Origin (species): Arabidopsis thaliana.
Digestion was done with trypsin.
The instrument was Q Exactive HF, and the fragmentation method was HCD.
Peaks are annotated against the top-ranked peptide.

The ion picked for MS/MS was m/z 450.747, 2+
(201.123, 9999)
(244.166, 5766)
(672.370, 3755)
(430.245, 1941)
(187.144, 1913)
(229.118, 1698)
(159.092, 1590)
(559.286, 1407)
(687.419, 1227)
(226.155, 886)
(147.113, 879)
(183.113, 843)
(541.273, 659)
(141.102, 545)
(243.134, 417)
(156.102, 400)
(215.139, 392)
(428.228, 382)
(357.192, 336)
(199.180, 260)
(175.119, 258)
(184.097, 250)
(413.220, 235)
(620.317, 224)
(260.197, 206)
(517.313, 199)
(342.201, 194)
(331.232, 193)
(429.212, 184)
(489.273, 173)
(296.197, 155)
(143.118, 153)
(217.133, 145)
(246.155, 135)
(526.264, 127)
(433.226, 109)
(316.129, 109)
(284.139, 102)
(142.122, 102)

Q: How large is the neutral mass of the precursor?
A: In daltons, 899.479, from (m/z − 1.00728) × 2.

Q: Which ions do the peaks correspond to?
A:
  201.123 a2
  244.166 y2
  672.370 y5
  430.245 y3
  229.118 b2
  159.092 imm. W
  559.286 y4
  226.155 y2-H2O
  147.113 y1
  541.273 y4-H2O
  243.134 int(LE)
  215.139 int(LE-CO)
  413.220 y3-NH3
  342.201 b3
  429.212 int(LEW)
  526.264 int(LEWP)
  316.129 int(EW)
  284.139 int(WP)

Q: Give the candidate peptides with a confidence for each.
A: DLLEWPK
Conf.: near certain